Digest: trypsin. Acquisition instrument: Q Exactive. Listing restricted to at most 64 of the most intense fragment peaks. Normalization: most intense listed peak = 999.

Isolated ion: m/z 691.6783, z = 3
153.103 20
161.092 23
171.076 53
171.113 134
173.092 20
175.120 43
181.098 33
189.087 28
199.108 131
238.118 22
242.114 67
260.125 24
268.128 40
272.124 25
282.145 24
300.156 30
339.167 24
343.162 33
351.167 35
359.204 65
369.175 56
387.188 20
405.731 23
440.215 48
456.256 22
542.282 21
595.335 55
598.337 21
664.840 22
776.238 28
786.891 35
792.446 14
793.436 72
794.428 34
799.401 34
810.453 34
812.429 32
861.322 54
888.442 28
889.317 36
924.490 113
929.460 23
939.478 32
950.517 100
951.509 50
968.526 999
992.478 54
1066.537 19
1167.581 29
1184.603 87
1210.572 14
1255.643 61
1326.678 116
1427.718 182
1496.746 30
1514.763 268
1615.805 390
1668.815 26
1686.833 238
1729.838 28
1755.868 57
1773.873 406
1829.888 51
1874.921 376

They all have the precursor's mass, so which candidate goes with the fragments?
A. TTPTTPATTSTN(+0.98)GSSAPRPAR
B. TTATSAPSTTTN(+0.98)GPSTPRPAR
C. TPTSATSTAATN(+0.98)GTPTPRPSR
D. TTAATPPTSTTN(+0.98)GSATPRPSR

TPTSATSTAATN(+0.98)GTPTPRPSR, labeled C. How many b and y ions match? 3 for A, 2 for B, 19 for C and 3 for D.

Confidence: 0.99
Peaks accounted for: 175.120 y1; 359.204 y3; 810.453 y7; 405.731 y7(2+); 456.256 y8(2+); 968.526 y9; 542.282 y10(2+); 1184.603 y11; 1255.643 y12; 1326.678 y13; 1427.718 y14; 1514.763 y15; 1615.805 y16; 1686.833 y17; 1773.873 y18; 1874.921 y19; 199.108 b2; 300.156 b3; 387.188 b4; 595.335 y5-17; 792.446 y7-18; 793.436 y7-17; 950.517 y9-18; 951.509 y9-17; 1066.537 y10-17; 1167.581 y11-17; 1496.746 y15-18; 799.401 y16-18(2+); 1668.815 y17-18; 1755.868 y18-18; 929.460 y19-17(2+); 181.098 b2-18; 282.145 b3-18; 369.175 b4-18; 440.215 b5-18; 171.113 a2; 161.092 int(TS-28); 171.076 int(TS-18); 173.092 int(AT); 189.087 int(TS); 242.114 int(TSA-18); 260.125 int(TSA)